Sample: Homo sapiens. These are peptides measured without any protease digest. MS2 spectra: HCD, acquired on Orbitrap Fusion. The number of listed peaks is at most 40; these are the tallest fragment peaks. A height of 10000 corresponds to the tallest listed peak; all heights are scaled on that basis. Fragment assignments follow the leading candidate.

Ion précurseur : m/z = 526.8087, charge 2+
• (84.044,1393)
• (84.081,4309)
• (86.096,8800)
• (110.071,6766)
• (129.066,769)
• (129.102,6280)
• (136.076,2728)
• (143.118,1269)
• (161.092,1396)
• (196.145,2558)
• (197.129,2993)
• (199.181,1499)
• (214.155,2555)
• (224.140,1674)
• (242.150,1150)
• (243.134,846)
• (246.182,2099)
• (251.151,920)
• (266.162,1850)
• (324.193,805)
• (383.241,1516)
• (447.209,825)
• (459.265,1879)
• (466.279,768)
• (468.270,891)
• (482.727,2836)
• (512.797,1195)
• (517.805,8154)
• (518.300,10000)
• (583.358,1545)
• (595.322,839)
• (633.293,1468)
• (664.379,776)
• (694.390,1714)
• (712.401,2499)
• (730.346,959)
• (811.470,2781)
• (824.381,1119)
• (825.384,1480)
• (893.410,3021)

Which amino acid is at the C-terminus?
Valine (V).

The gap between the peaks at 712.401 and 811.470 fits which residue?
Measured gap 99.069 versus residue mass 99.068: a match to valine (V).

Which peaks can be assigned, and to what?
m/z 246.182: y(2)
m/z 383.241: y(3)
m/z 583.358: y(5)
m/z 712.401: y(6)
m/z 811.470: y(7)
m/z 242.150: b(2)
m/z 468.270: b(8)²⁺
m/z 694.390: y(6)-H2O
m/z 224.140: b(2)-H2O
m/z 324.193: b(3)-NH3
m/z 459.265: b(8)-H2O²⁺
m/z 214.155: a(2)
m/z 517.805: precursor-H2O²⁺
m/z 518.300: precursor-NH3²⁺
m/z 251.151: int(LH)
m/z 266.162: int(HK)
m/z 466.279: int(SLHK)
m/z 84.044: imm E-H2O
m/z 84.081: imm K-NH3
m/z 86.096: imm L/I
m/z 110.071: imm H

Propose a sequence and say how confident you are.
{"QLVESLHKV": "confident, 99%"}

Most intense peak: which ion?
m/z 518.300 is labelled precursor-NH3²⁺, which refers to the whole peptide after loss of ammonia.

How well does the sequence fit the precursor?
Error +0.2 ppm vs. calculated m/z 526.8086.

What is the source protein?
Nucleoporin p54 (NUP54, Q7Z3B4), residues 208 to 216.

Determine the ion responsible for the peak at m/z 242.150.
m/z 242.150 is identified as b(2), representing the first 2 residues (QL), charge 1+.